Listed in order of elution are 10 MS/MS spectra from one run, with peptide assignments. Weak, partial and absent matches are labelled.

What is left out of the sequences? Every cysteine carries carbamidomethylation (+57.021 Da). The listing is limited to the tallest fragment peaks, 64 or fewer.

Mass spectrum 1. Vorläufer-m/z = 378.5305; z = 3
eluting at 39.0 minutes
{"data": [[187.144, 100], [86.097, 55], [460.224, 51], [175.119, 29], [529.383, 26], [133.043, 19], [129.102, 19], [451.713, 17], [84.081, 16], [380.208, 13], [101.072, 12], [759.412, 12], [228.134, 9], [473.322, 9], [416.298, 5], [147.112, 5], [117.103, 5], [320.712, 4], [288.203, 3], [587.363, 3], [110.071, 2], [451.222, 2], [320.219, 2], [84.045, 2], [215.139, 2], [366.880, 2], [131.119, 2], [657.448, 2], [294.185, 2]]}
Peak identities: 84.081 -> immonium K-NH3, 86.097 -> immonium L/I, 133.043 -> immonium C(cam), 175.119 -> y1, 187.144 -> a2, 215.139 -> b2, 288.203 -> y2, 294.185 -> y5++, 380.208 -> y7++, 416.298 -> y3, 451.222 -> y8-H2O++, 451.713 -> y8-NH3++, 460.224 -> y8++, 473.322 -> y4, 587.363 -> y5, 759.412 -> y7
Peptide matches:
1) TLCGDNGKLR (prob. 0.99)
Precursor neutral mass: 1132.570 Da

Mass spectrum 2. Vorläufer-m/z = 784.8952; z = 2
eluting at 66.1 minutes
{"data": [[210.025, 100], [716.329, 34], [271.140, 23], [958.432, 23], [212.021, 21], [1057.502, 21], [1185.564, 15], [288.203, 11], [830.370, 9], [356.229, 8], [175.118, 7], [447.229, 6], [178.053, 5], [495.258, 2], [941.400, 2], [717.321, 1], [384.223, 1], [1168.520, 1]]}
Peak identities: 175.118 -> y1, 271.140 -> b3, 356.229 -> a4, 384.223 -> b4, 447.229 -> y4, 495.258 -> b5-NH3, 716.329 -> y7, 830.370 -> y8, 941.400 -> y9-NH3, 958.432 -> y9, 1057.502 -> y10, 1168.520 -> y11-NH3, 1185.564 -> y11
Peptide matches:
1) VGNIQVQNPGDSNAR (prob. 0.99)
Precursor neutral mass: 1567.776 Da

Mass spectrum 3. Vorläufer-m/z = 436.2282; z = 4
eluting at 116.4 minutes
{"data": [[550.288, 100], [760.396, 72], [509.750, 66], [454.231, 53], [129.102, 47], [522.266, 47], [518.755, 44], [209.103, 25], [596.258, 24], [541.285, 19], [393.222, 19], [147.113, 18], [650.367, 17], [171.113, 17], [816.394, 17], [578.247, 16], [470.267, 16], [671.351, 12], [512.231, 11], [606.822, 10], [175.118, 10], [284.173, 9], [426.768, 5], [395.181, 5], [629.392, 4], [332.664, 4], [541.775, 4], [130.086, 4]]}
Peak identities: 129.102 -> y1-H2O, 130.086 -> y1-NH3, 147.113 -> y1, 171.113 -> b2, 284.173 -> y2, 470.267 -> y8++, 512.231 -> b5-H2O, 541.285 -> y9-H2O++, 541.775 -> y9-NH3++, 550.288 -> y9++, 606.822 -> y10++, 671.351 -> y11++
Peptide matches:
1) LGTEEICTRLDGLHK (prob. 0.99)
Precursor neutral mass: 1740.884 Da
Looks chimeric with: AHWNSLEGAEKEAFR [z=4] - 175.118 -> y1, 209.103 -> b2, 393.222 -> y3, 395.181 -> b3, 522.266 -> y4, 596.258 -> b5

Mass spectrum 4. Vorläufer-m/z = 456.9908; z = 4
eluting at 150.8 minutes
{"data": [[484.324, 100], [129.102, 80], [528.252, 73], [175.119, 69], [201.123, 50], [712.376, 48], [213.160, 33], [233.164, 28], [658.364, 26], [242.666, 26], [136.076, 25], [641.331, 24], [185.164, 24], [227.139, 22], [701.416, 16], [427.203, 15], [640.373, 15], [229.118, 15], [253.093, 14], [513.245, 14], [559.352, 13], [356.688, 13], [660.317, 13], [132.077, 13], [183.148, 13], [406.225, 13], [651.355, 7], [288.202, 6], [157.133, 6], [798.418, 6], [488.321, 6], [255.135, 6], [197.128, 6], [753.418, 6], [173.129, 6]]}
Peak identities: 175.119 -> y1, 233.164 -> a2, 356.688 -> y6++, 406.225 -> y7++, 427.203 -> y3, 513.245 -> b4, 528.252 -> y4, 641.331 -> y5, 660.317 -> b5, 712.376 -> y6
Peptide matches:
1) FLHDFPGTVVAITHDR (prob. 0.99)
Precursor neutral mass: 1823.934 Da

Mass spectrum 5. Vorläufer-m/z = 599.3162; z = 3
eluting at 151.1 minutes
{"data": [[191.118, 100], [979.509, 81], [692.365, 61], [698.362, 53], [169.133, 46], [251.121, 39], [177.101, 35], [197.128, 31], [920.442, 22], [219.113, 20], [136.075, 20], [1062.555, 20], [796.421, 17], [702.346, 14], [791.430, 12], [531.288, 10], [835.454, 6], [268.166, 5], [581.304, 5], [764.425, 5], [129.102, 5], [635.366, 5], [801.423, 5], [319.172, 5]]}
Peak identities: 129.102 -> y1-H2O, 136.075 -> immonium Y, 177.101 -> a2, 268.166 -> internal PVA, 581.304 -> y12++, 692.365 -> y7, 698.362 -> y14++, 791.430 -> y8, 796.421 -> y16++, 1062.555 -> y11
Peptide matches:
1) GFPVAYVGDVVGTGSSRK (prob. 0.90)
Precursor neutral mass: 1794.927 Da

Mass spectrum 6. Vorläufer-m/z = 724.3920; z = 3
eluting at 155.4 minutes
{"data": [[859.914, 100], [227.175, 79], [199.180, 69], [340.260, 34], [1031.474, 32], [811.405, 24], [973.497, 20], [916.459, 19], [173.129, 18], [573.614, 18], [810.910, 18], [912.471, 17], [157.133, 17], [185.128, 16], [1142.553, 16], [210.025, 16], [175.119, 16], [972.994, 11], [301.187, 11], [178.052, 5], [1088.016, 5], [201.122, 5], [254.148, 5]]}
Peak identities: 175.119 -> y1, 199.180 -> a2, 227.175 -> b2, 340.260 -> b3, 859.914 -> y14++, 912.471 -> y7, 916.459 -> y15++, 972.994 -> y16++, 973.497 -> y16++ M+1, 1142.553 -> y9
Peptide matches:
1) IIILPNDHLETPHFEVQR (prob. 0.90)
Precursor neutral mass: 2170.154 Da

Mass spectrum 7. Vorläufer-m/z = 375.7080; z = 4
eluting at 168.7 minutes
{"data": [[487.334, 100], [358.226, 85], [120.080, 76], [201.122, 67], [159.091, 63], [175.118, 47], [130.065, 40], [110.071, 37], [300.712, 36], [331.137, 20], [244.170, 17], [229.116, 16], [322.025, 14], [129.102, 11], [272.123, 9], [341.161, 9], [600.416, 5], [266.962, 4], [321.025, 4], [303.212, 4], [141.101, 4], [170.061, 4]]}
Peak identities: 110.071 -> immonium H, 120.080 -> immonium F, 159.091 -> immonium W, 175.118 -> y1, 201.122 -> internal DI-CO, 229.116 -> internal DI, 244.170 -> y4++, 300.712 -> y5++, 303.212 -> y2, 358.226 -> y6++, 487.334 -> y4, 600.416 -> y5
Peptide matches:
1) NIHFSWDILAKR (prob. 0.90)
Precursor neutral mass: 1498.803 Da

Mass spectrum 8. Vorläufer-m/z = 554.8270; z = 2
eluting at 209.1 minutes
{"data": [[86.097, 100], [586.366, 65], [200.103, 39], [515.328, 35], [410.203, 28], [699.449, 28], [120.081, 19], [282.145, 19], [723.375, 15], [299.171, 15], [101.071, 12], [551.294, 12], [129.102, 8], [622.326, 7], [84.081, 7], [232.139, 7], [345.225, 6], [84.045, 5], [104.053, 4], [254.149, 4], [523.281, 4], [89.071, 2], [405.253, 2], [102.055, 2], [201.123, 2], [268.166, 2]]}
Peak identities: 84.045 -> a1, 86.097 -> immonium L/I, 101.071 -> immonium Q, 200.103 -> internal AQ, 232.139 -> y2, 254.149 -> a3, 282.145 -> b3, 299.171 -> internal VAQ, 345.225 -> y3, 410.203 -> b4, 515.328 -> y5, 523.281 -> b5, 586.366 -> y6, 699.449 -> y7
Peptide matches:
1) [Gln->pyro-Glu]-QVAQIAGLIRG (prob. 0.99)
Precursor neutral mass: 1107.639 Da

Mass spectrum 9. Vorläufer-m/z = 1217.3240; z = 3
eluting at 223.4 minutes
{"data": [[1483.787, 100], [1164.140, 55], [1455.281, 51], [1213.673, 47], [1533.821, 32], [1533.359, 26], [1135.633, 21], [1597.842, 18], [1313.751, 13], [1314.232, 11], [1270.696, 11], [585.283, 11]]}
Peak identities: 585.283 -> b6, 1135.633 -> y22++, 1164.140 -> y23++, 1213.673 -> y24++, 1313.751 -> y26++, 1455.281 -> y28++, 1483.787 -> y29++, 1533.359 -> y30++, 1597.842 -> y31++
Peptide matches:
1) LADGVEVGPWSIVGPDVEIGEGTVIGPHVVLKGPTR (prob. 0.60)
Precursor neutral mass: 3648.950 Da

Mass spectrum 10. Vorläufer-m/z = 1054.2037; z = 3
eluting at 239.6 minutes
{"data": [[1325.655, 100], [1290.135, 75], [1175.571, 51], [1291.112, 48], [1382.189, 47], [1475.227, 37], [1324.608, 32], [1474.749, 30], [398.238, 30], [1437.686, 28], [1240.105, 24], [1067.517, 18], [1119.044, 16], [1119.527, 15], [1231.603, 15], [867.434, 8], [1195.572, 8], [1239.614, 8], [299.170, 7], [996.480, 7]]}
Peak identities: 299.170 -> internal GQL, 398.238 -> b4, 867.434 -> y7, 996.480 -> y8, 1067.517 -> y9, 1119.044 -> y19++, 1175.571 -> y20++, 1195.572 -> y10, 1239.614 -> y21++, 1290.135 -> y22++, 1324.608 -> y11, 1325.655 -> y23++, 1382.189 -> y24++, 1437.686 -> y12, 1474.749 -> y26++
Peptide matches:
1) LVGQLATQLQDEADLKIEQAESTFTQQR (prob. 0.90)
Precursor neutral mass: 3159.589 Da

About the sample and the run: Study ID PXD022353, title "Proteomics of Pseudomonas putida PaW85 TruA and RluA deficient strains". Derived from Pseudomonas putida KT2440. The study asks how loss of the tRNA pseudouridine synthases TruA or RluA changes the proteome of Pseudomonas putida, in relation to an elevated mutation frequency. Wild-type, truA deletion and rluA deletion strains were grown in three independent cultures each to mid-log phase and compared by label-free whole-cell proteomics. Digestion: trypsin. Data acquired on LTQ Orbitrap XL.